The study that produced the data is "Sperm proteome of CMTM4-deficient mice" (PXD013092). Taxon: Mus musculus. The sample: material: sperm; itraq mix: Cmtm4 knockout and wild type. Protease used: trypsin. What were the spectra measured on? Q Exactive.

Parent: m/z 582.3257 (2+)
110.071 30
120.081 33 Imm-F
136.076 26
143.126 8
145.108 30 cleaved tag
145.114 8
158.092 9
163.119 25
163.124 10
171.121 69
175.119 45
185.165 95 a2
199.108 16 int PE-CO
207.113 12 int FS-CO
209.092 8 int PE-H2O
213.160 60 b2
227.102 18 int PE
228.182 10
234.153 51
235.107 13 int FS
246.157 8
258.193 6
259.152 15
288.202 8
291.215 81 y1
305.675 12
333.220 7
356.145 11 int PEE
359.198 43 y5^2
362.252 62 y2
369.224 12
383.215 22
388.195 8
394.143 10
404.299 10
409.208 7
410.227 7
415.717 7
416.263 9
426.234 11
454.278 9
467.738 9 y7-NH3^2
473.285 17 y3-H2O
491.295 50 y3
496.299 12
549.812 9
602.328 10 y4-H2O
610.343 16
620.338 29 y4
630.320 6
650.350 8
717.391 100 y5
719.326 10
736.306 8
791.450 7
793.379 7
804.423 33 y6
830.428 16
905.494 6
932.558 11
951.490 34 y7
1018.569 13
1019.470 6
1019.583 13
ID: IVFSPEEAK[iTRAQ4plex]
Probability correct: 0.99
Mods: an iTRAQ 4-plex tag on K9
Molecular formula: C51[13C]3H86N11[15N]O16
Bonds covered: 7 of 8
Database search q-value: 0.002
Protein's organism: Mus musculus
Residues the ladder does not order: I1-V2